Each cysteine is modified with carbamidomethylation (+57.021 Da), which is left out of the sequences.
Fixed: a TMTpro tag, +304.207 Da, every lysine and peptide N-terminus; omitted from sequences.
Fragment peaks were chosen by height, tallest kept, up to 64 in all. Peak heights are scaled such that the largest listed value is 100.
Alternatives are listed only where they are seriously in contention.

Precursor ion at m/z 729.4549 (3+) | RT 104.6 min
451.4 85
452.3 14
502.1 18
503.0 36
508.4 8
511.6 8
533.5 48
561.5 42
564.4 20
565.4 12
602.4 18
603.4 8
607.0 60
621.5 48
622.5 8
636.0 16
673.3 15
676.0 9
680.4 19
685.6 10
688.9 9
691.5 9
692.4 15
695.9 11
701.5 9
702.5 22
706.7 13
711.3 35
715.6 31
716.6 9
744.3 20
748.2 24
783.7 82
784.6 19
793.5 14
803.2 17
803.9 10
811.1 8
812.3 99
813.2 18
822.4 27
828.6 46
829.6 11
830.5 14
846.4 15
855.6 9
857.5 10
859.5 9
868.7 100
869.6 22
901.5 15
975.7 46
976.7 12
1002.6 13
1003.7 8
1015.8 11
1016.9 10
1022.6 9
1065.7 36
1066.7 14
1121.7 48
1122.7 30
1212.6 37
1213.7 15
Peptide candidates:
1. VLLASSFVPIYAGLK - secure, 99%
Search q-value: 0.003
Taxon: Homo sapiens
Assigned peaks: 451.4 [y1], 452.3 [y1 M+1], 503.0 [b7-H2O^2], 533.5 [y7^2], 561.5 [b8^2], 564.4 [y2], 602.4 [a3], 621.5 [y3], 622.5 [y3 M+1], 692.4 [y4], 701.5 [b4], 748.2 [b11^2], 783.7 [b12^2], 812.3 [b13^2], 855.6 [y5], 857.5 [b6-H2O], 868.7 [b14^2], 1022.6 [b7], 1065.7 [y7], 1066.7 [y7 M+1], 1121.7 [b8], 1122.7 [b8 M+1]

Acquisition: Biological source: Homo sapiens. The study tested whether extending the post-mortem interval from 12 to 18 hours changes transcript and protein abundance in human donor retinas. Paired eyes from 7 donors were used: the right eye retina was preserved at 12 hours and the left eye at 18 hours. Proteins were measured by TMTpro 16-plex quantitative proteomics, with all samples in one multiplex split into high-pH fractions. Recorded for this sample: material: retina (macular punch inferior to fovea); mixed in multiplex: post-mortem interval 12 h and 18 h, 7 donors; fraction: high pH fraction 50% acetonitrile. enzyme=trypsin. Fragmentation: CID; instrument: Orbitrap Eclipse. Fragment m/z values are accurate only to about 0.5.